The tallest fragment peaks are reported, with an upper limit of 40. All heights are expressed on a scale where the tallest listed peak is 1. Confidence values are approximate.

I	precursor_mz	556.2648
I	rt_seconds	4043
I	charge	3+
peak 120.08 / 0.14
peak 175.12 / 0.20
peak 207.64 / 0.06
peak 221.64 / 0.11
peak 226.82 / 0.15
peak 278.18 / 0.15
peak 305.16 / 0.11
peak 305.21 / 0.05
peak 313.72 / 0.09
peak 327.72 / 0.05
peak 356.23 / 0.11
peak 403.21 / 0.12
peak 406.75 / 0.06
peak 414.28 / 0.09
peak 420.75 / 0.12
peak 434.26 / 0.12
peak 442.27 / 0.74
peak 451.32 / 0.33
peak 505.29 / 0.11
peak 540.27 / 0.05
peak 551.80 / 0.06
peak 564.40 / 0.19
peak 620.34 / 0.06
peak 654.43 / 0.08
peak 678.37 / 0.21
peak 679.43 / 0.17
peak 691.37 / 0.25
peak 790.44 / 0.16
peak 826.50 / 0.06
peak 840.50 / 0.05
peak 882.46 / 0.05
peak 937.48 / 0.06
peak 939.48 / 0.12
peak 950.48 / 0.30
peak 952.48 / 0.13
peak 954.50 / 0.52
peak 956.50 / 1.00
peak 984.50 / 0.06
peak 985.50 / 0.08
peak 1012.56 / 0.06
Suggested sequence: (tmtpro)-EWMDNFHPMR, 0.90
Molecular formula: C68[13C]7H108N18[15N]2O19S2
Precursor error: +0.5 ppm
Share of listed intensity explained: 11%
Backbone bonds with an ion: 5 of 9
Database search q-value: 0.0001
Annotated peaks: y1 = 175.12 | y3 = 403.21 | y4 = 540.27 | b1 = 434.26 | b2 = 620.34 | immonium F = 120.08 | tag ion = 305.21
Likely interfering peptide: (tmtpro)-HLVGEFDLK(tmtpro)/3 at m/z 556.00, with y1 = 451.32 | y2 = 564.40 | b3 = 654.43 | y3 = 679.43 | y4 = 826.50 | y6 = 1012.56

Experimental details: Proteolysis was carried out with trypsin. Acquisition was done on Orbitrap Fusion Lumos.